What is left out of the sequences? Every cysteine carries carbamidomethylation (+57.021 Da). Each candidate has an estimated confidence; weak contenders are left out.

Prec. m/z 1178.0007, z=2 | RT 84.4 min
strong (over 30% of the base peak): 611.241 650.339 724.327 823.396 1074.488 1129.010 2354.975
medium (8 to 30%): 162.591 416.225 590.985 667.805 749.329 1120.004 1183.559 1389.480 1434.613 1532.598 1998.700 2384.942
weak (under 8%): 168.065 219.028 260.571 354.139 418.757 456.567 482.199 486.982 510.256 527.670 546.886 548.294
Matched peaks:
y4 416.225
y7 749.329
y10 1074.488
y13 1532.598
b3 354.139
b5 482.199
b6 611.241
b7 724.327
b8 823.396
y13-H3PO4 1434.613
precursor-H3PO4 2+ 1129.010
Top hit: TDHGAEIVYQS[+79.9663]PDISMDGSPR, fairly high
Molecular formula: C95H148N27O39PS; Precursor mass error: -0.7 ppm; Explained intensity: 47%; Backbone bonds with an ion: 8 of 20

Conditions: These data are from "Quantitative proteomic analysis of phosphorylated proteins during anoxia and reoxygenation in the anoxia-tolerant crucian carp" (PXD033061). The biological source of the sample is Carassius carassius. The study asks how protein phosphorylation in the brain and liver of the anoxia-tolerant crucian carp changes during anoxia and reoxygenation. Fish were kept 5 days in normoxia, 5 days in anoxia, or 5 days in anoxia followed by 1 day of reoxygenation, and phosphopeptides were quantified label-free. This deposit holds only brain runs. Experimental condition: material: brain; extract: phosphopeptides (TiO2 enrichment). Digestion of the proteins employed trypsin. Note that the instrument was Q Exactive.